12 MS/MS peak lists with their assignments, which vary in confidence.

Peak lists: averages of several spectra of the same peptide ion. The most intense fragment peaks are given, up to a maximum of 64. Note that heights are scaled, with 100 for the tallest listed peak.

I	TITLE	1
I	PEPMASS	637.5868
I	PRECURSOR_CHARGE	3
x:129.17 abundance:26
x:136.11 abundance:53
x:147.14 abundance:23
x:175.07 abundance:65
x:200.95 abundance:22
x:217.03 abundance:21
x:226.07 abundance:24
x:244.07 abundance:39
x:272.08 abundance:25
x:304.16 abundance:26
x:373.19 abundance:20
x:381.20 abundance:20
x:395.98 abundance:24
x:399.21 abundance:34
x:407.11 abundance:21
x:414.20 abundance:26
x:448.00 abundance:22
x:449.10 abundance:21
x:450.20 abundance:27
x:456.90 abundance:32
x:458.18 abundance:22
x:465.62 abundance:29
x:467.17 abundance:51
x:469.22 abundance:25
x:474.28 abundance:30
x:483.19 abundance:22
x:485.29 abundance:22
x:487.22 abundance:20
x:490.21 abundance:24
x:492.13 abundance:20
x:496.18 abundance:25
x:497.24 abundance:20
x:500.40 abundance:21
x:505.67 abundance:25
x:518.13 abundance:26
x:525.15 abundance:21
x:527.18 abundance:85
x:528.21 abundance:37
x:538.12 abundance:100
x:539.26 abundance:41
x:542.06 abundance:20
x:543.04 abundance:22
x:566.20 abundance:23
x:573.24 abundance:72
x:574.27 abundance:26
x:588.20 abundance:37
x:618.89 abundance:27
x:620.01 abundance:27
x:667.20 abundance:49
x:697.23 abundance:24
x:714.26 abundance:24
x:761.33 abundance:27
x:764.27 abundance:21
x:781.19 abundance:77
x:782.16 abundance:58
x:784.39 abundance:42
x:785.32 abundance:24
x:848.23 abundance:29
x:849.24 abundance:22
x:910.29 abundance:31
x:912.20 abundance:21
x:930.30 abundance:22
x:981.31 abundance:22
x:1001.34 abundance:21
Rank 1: EHM[+15.9949]QGDTDAENEAYER, probability 0.99
Modified residues: oxidation on M3
Peak assignments: 136.11 immonium Y | 175.07 y1 | 304.16 y2 | 414.20 b3 | 465.62 b8++ | 467.17 y3 | 492.13 b9-H2O++ | 538.12 y4 | 539.26 y4 isotope | 542.06 b4 | 667.20 y5 | 764.27 y6-NH3 | 781.19 y6 | 910.29 y7 | 912.20 b8-H2O | 930.30 b8 | 981.31 y8 | 1001.34 b9

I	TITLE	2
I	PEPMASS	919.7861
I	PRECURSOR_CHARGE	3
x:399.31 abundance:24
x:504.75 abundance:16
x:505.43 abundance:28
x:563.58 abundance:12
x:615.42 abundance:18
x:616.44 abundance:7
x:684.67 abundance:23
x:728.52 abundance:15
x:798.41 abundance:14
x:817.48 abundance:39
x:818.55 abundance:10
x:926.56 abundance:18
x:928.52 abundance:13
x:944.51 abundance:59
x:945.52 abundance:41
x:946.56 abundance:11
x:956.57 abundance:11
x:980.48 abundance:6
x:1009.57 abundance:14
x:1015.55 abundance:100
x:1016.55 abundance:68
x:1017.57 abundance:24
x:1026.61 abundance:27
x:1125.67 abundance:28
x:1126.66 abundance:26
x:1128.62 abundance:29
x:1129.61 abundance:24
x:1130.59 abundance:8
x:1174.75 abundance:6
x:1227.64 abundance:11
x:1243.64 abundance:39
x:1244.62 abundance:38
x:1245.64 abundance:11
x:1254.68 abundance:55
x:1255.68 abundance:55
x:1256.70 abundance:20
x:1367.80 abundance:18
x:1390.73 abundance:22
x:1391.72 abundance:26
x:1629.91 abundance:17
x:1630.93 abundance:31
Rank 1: DDIIRNPTTVELFDIAQSNSEHSR, probability 0.90
Modified residues: none
Peak assignments: 399.31 y3 | 563.58 b10++ | 615.42 y5 | 616.44 y5 isotope | 684.67 b12++ | 798.41 y7-H2O | 926.56 y8-H2O | 944.51 y8 | 945.52 y8 isotope | 1009.57 b9-NH3 | 1015.55 y9 | 1016.55 y9 isotope | 1026.61 b9 | 1125.67 b10 | 1128.62 y10 | 1129.61 y10 isotope | 1243.64 y11 | 1244.62 y11 isotope | 1254.68 b11 | 1367.80 b12 | 1390.73 y12 | 1629.91 b14

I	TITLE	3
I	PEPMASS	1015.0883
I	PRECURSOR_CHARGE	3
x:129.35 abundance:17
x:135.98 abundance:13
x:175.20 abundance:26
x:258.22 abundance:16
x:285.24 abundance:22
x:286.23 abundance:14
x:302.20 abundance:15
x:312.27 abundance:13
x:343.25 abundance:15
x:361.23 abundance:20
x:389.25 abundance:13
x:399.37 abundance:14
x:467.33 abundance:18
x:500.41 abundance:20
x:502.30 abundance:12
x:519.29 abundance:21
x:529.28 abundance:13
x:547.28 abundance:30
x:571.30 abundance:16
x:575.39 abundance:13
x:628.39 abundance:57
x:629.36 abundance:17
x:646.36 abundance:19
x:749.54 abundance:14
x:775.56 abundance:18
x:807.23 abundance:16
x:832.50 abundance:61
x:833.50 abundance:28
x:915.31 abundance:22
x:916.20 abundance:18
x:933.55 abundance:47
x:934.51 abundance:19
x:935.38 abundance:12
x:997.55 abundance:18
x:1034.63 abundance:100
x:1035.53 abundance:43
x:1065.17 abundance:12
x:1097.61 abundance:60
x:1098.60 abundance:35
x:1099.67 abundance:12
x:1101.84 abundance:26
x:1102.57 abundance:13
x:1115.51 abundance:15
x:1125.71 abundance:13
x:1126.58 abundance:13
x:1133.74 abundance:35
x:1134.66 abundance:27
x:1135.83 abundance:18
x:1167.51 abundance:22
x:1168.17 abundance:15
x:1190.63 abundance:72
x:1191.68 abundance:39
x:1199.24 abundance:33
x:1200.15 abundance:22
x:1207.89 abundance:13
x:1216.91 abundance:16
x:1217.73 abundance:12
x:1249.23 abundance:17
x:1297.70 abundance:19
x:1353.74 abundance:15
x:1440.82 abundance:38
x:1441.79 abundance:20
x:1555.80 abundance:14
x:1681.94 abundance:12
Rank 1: ASSDWVM[+15.9949]GSMM[+15.9949]N[+0.9840]GTDSYGVTTGFGATSHR, probability 0.50; or ASSDWVM[+15.9949]GSM[+15.9949]MN[+0.9840]GTDSYGVTTGFGATSHR, probability 0.40; or ASSDWVMGSM[+15.9949]M[+15.9949]N[+0.9840]GTDSYGVTTGFGATSHR, probability 0.05
Same sequence; the site is what is uncertain.
Peak assignments under the best match: 175.20 y1 | 312.27 y2 | 343.25 b4-H2O | 361.23 b4 | 399.37 y3 | 467.33 y9++ | 500.41 y4 | 519.29 a5 or y15+++ | 529.28 b5-H2O | 547.28 b5 | 571.30 y5 | 628.39 y6 | 629.36 y6 isotope | 646.36 b6 | 775.56 y7 | 832.50 y8 | 833.50 y8 isotope | 915.31 y18++ | 933.55 y9 | 934.51 y9 isotope | 1034.63 y10 | 1035.53 y10 isotope | 1097.61 y21++ | 1133.74 y11 | 1134.66 y11 isotope | 1190.63 y12 | 1191.68 y12 isotope | 1249.23 y24++ | 1353.74 y13 | 1440.82 y14 | 1441.79 y14 isotope | 1555.80 y15

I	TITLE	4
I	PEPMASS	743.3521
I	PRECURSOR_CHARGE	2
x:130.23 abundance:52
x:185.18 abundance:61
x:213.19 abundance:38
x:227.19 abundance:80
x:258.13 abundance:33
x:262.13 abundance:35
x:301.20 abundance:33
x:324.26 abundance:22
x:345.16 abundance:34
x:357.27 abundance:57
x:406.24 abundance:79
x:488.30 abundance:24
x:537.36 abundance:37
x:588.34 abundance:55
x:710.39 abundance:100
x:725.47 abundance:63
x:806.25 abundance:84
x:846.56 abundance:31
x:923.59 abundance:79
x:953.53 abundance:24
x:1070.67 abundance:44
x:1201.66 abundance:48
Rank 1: ADNDFNTVHPEVK, probability 0.90
Modified residues: none
Peak assignments: 301.20 b3 | 923.59 y8 | 1070.67 y9

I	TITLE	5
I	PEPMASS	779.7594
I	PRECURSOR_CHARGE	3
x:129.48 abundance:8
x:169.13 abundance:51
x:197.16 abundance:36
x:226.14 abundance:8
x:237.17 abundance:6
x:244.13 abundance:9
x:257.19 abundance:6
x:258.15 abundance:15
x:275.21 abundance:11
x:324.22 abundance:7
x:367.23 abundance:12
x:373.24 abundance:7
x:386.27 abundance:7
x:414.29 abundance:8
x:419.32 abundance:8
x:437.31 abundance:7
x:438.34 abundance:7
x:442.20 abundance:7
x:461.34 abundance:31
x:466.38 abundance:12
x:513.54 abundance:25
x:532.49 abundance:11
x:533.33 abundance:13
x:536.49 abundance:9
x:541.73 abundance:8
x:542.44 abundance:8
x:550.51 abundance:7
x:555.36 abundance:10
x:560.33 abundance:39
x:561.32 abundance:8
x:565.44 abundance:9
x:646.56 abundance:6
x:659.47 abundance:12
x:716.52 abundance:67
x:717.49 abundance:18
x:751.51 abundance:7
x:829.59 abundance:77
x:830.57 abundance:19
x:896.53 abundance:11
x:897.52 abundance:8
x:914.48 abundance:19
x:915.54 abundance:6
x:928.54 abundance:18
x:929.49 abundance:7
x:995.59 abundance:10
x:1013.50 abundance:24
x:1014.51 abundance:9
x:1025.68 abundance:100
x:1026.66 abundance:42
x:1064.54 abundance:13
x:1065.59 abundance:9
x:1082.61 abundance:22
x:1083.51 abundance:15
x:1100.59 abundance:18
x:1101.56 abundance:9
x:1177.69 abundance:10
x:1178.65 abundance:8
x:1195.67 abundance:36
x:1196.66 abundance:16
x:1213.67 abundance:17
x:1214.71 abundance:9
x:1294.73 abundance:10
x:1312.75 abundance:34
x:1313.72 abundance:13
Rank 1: ENFC[+57.0215]LIHVSLVPVLGVVGEQK, probability 0.99
Modified residues: carbamidomethylation on C4
Peak assignments: 226.14 b2-H2O | 244.13 b2 | 257.19 y2-H2O | 258.15 y2-NH3 | 275.21 y2 | 373.24 b3-H2O | 386.27 y3-H2O | 461.34 y4 | 513.54 y10++ | 533.33 b4-H2O | 560.33 y5 | 561.32 y5 isotope | 659.47 y6 | 716.52 y7 | 717.49 y7 isotope | 829.59 y8 | 830.57 y8 isotope | 896.53 b7-H2O | 914.48 b7 | 915.54 b7 isotope | 928.54 y9 | 929.49 y9 isotope | 995.59 b8-H2O | 1013.50 b8 | 1014.51 b8 isotope | 1025.68 y10 | 1026.66 y10 isotope | 1082.61 b9-H2O | 1100.59 b9 | 1101.56 b9 isotope | 1195.67 b10-H2O | 1196.66 b10-H2O isotope | 1213.67 b10 | 1214.71 b10 isotope | 1294.73 b11-H2O | 1312.75 b11 | 1313.72 b11 isotope

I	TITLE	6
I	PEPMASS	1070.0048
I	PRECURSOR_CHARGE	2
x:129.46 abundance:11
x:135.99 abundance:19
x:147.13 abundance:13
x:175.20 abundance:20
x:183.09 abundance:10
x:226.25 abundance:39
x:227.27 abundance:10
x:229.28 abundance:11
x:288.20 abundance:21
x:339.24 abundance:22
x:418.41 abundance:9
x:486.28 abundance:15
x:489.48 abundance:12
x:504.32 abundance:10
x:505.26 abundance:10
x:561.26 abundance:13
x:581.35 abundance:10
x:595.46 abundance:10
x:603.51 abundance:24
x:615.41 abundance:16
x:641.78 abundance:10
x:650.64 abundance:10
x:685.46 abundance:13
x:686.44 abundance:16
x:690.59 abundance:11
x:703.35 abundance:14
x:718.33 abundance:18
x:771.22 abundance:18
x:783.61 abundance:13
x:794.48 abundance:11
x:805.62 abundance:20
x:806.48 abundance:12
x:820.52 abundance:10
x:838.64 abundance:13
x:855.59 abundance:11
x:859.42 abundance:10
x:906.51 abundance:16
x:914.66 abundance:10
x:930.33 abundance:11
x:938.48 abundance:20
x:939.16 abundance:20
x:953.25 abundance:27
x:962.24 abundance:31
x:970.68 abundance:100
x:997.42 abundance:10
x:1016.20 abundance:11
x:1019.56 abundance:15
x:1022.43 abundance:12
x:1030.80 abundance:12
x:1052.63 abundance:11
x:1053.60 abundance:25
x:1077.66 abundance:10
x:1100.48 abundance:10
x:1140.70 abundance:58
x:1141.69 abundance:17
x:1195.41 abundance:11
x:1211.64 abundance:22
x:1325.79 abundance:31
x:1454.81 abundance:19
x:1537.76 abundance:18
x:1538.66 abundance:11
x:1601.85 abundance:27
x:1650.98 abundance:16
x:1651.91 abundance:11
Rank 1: AQPQLM[+15.9949]ENASFTSDVSEIR, probability 0.99
Modified residues: oxidation on M6
Peak assignments: 175.20 y1 | 183.09 b2-NH3 | 288.20 y2 | 486.28 y4-H2O | 504.32 y4 | 603.51 y5 | 685.46 b6 | 718.33 y6 | 805.62 y7 | 806.48 y7 isotope | 906.51 y8 | 970.68 y17++ | 1053.60 y9 | 1140.70 y10 | 1141.69 y10 isotope | 1211.64 y11 | 1325.79 y12 | 1454.81 y13 | 1601.85 y14

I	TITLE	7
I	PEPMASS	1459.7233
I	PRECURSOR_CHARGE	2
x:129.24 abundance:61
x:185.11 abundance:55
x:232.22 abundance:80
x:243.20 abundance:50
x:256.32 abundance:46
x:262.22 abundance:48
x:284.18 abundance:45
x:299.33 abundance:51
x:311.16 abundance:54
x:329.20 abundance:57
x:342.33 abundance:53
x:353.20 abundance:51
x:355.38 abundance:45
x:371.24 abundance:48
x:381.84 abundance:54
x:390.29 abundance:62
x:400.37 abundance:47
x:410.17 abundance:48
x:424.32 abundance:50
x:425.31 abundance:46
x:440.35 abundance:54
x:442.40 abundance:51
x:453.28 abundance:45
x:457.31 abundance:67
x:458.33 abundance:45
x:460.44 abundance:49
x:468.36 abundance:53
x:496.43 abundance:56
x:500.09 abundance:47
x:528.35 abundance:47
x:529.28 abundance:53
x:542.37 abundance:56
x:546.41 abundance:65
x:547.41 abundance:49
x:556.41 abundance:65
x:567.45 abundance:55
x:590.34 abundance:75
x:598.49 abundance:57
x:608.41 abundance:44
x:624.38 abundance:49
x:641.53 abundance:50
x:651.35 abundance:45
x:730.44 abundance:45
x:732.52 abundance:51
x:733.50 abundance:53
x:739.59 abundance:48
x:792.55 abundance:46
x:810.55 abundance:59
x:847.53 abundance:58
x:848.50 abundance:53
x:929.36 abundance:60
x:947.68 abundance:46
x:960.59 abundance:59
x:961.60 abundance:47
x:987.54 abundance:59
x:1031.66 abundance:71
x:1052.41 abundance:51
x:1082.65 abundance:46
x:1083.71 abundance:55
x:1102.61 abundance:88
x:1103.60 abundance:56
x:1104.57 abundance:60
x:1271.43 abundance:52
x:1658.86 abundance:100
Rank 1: AIAGEAGVPFFSISGSEFVEMFVGVGASR, probability 0.90
Modified residues: none
Peak assignments: 185.11 b2 | 256.32 b3 | 262.22 y2 | 390.29 y4 | 424.32 b5-H2O | 442.40 b5 | 546.41 y6 | 651.35 b8-H2O | 792.55 y8 | 1052.41 y10 | 1658.86 y16

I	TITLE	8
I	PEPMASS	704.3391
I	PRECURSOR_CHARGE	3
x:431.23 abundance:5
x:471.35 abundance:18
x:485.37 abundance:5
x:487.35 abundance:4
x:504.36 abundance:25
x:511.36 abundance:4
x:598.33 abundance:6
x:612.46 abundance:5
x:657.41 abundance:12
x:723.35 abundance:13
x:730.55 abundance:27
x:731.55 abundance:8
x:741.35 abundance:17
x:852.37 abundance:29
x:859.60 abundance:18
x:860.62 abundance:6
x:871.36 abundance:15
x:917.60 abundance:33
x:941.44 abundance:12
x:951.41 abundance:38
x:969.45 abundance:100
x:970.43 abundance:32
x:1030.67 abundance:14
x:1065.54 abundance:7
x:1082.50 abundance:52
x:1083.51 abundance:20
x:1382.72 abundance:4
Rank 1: EDDEHDEVILGEIIDEIK, probability 0.90
Modified residues: none
Peak assignments: 471.35 b4-H2O | 485.37 b8++ | 487.35 y4-NH3 | 504.36 y4 | 612.46 y11-H2O++ | 723.35 b6-H2O | 730.55 y6 | 731.55 y6 isotope | 741.35 b6 | 852.37 b7-H2O | 859.60 y7 | 860.62 y7 isotope | 917.60 b16-H2O++ | 941.44 a8 | 951.41 b8-H2O | 969.45 b8 | 970.43 b8 isotope | 1082.50 b9 | 1083.51 b9 isotope

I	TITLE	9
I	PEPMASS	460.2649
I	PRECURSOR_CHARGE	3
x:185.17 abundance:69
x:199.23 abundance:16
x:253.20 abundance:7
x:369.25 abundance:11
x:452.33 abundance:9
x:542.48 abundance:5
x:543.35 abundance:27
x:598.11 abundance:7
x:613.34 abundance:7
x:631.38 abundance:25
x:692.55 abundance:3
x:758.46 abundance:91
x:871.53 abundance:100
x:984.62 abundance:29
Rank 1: ALLPLLQSSSHGR, probability 0.99
Modified residues: none
Peak assignments: 185.17 b2 | 369.25 y3 | 543.35 y5 | 598.11 y11++ | 613.34 y6-NH3 | 758.46 y7 | 871.53 y8 | 984.62 y9

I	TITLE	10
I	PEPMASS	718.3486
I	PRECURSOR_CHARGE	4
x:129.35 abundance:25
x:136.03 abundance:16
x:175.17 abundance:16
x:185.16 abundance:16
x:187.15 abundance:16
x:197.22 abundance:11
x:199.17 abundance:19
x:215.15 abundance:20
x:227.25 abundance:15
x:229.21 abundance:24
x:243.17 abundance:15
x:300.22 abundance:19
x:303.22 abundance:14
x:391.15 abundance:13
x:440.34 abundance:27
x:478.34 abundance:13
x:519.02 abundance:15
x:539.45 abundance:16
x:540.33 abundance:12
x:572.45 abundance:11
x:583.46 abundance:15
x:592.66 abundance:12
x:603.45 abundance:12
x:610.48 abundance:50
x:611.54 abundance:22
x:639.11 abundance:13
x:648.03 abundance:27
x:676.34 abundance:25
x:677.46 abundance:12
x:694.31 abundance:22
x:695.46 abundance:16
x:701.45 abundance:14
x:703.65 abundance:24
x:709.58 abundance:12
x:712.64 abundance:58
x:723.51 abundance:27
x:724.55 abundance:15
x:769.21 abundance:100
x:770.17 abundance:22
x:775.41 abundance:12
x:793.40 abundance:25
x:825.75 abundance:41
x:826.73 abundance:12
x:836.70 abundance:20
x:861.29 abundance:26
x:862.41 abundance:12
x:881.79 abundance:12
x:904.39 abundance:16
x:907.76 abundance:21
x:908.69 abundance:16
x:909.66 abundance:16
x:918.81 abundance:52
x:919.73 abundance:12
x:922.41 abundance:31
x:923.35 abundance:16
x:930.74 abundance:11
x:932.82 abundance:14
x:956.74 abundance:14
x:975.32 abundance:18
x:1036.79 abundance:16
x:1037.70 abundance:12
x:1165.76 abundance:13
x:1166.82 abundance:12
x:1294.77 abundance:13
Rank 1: ESSC[+57.0215]DDVEIDAILEEEEALIAVHRK, probability 0.99
Modified residues: carbamidomethylation on C4
Peak assignments: 199.17 b2-H2O | 303.22 y2 | 440.34 y3 | 519.02 y9++ | 539.45 y4 | 583.46 y10++ | 610.48 y5 | 611.54 y5 isotope | 648.03 y11++ | 676.34 b6-H2O | 677.46 b6-H2O isotope | 694.31 b6 | 703.65 y12-H2O++ | 712.64 y12++ | 723.51 y6 | 769.21 y13++ | 775.41 b7-H2O | 793.40 b7 | 825.75 y14++ | 836.70 y7 | 861.29 y15++ | 904.39 b8-H2O | 907.76 y8 | 908.69 y8 isotope | 918.81 y16++ | 922.41 b8 | 923.35 b8 isotope | 975.32 y17++ | 1036.79 y9 | 1037.70 y9 isotope | 1165.76 y10 | 1294.77 y11

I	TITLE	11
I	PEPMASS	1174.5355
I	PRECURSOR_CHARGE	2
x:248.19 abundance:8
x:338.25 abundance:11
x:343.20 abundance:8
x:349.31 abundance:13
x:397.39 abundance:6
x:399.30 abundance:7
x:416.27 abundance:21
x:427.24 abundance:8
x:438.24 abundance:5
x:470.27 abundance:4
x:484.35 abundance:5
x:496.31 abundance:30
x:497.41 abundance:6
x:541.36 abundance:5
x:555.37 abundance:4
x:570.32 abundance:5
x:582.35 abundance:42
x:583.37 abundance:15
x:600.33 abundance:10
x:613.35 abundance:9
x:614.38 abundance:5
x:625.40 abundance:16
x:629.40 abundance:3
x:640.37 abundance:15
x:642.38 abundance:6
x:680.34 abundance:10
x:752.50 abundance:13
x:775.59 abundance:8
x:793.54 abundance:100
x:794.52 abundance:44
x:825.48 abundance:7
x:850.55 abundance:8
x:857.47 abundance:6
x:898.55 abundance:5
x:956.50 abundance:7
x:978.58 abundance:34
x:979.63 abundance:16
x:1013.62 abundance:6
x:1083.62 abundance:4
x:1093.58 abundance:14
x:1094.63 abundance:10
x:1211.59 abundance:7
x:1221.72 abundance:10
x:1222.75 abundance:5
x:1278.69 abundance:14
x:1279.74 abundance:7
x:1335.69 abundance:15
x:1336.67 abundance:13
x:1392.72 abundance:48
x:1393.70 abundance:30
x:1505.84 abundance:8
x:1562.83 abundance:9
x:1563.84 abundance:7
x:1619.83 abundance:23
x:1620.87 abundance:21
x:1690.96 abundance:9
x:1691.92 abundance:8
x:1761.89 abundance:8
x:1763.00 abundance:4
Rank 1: ENEVDAAGGLGGGGADGQPAEFTTK, probability 0.99
Modified residues: none
Peak assignments: 248.19 y2 | 349.31 y3 | 496.31 y4 | 497.41 y4 isotope | 570.32 b5-NH3 | 625.40 y5 | 640.37 b6-H2O | 775.59 y7-H2O | 793.54 y7 | 794.52 y7 isotope | 825.48 b9-H2O | 956.50 b10 | 978.58 y9 | 979.63 y9 isotope | 1013.62 b11 | 1093.58 y10 | 1094.63 y10 isotope | 1221.72 y12 | 1222.75 y12 isotope | 1278.69 y13 | 1279.74 y13 isotope | 1335.69 y14 | 1336.67 y14 isotope | 1392.72 y15 | 1393.70 y15 isotope | 1505.84 y16 | 1562.83 y17 | 1563.84 y17 isotope | 1619.83 y18 | 1620.87 y18 isotope | 1690.96 y19 | 1691.92 y19 isotope | 1761.89 y20 | 1763.00 y20 isotope

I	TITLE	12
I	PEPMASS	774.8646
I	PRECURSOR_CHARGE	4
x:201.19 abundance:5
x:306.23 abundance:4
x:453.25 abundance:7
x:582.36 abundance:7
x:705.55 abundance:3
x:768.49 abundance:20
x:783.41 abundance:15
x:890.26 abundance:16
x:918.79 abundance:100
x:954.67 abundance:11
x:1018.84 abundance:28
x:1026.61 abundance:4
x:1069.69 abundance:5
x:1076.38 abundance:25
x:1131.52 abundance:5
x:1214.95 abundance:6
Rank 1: DHAEESNYDSIGVSGRPSLQADHQQLSR, probability 0.90
Modified residues: none
Peak assignments: 306.23 b3-H2O | 453.25 b4 | 582.36 b5 | 768.49 y6 | 783.41 b7 | 890.26 y16++ | 918.79 y17++ | 954.67 y8 | 1018.84 y19++ | 1076.38 y20++ | 1131.52 b10-NH3 | 1214.95 y22++

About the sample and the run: Organism: Zea mays. Fragmentation was done with HCD. Low-resolution MS/MS; allow 0.5 m/z on fragment masses.